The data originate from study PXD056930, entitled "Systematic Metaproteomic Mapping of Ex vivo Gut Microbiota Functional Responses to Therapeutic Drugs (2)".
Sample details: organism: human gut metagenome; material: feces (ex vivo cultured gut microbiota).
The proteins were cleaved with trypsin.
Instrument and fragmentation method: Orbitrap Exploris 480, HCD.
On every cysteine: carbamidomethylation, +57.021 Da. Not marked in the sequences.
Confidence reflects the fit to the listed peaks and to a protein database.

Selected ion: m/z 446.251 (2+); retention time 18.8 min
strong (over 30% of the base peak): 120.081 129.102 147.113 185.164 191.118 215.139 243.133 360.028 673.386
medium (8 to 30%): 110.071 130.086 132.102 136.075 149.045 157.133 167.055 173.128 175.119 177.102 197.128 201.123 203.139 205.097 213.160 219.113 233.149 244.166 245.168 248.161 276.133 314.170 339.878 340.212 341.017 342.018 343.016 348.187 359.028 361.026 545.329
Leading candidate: AFGAPTVTK
Reliability: 98%
Next best: none
Chemical formula: C41H66N10O12
Bonds covered: 5 of 8
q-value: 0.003
Observed mass: 890.487 Da
Matched peaks: imm(F) (120.081) | y1-H2O (129.102) | y1-NH3 (130.086) | y1 (147.113) | a2 (191.118) | b2 (219.113) | y2 (248.161) | b3 (276.133) | y5 (545.329) | y7 (673.386)